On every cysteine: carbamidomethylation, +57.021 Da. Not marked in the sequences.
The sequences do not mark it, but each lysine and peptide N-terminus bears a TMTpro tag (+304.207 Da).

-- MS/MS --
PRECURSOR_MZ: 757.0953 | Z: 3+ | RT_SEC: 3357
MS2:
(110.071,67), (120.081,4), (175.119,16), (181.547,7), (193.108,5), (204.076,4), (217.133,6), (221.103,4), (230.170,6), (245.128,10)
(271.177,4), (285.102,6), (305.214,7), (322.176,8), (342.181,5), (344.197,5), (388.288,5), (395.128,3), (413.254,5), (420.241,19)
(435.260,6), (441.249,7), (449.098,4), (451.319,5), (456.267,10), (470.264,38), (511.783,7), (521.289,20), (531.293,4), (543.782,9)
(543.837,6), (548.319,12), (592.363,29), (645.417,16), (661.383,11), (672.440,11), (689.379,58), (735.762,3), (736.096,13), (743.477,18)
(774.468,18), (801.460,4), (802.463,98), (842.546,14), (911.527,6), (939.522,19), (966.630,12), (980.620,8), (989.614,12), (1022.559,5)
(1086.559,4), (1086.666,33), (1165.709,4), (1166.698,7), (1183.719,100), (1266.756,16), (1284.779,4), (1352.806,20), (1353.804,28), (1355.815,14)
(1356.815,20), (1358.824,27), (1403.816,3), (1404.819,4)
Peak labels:
175.119	y1
672.440	y6
743.477	y7
842.546	y8
989.614	y9
1086.666	y10
543.837	y10 2+
1183.719	y11
592.363	y11 2+
420.241	b1
521.289	b2
689.379	b4
802.463	b5
939.522	b6
470.264	b6 2+
1086.559	b7
543.782	b7 2+
271.177	y2-NH3
1165.709	y11-H2O
1166.698	y11-NH3
1266.756	y12-CH4SO
1403.816	y13-CH4SO
1022.559	b7-CH4SO
661.383	a4
774.468	a5
911.527	a6
735.762	precursor-CH4SO 3+
217.133	internal-PF-CO
245.128	internal-PF
285.102	internal-HM[Oxidation]
342.181	internal-PPF
344.197	internal-PFV
441.249	internal-PPFV
110.071	Imm-H
120.081	Imm-F
305.214	cleaved tag
1404.819	y13-CH4SO 13C
Putative IDs:
1) DTPALHM[Oxidation]PPFVAGLTLLR, firm, 99%
Modified residues: oxidation on M7 | Chemical formula: C98[13C]7H170N24[15N]2O27S | Precursor mass error: +0.7 ppm | Intensity explained: 73% | Cleavages seen: 12 of 17 | From protein: Protein phosphatase 1 regulatory subunit 17 (Ppp1r17, Q9Z2E4) | Protein positions: 122-139 | Neutral mass: 2268.264 Da

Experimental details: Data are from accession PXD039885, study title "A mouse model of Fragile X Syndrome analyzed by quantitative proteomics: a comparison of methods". The sample under study is from Mus musculus. The study compares seven quantitative proteomics strategies (label-free DDA, BoxCar, DIA, and several TMTpro methods including MS2, SPS-MS3, real-time search and complementary ion quantification) on cerebellum from wild type and Fmr1 knockout mice, a model of Fragile X Syndrome. Four biological replicates per genotype, each pooled from three mice, were prepared. In TMT runs all samples of both genotypes are multiplexed in one run. Cryopulverized cerebellum lysed by sonication, DTT/CAA, SP3 cleanup and on-bead Trypsin/LysC digestion; TMTpro labeling and high pH reverse phase fractionation; EASY-nLC 1200, 50 cm EASY-Spray column, Orbitrap Eclipse with MS2, SPS-MS3 or RTS-MS3 acquisition. Experimental condition: material: cerebellum; tmt mix: wild type and Fmr1 knockout. Digestion protease: trypsin. MS2 spectra: HCD, acquired on Orbitrap Eclipse.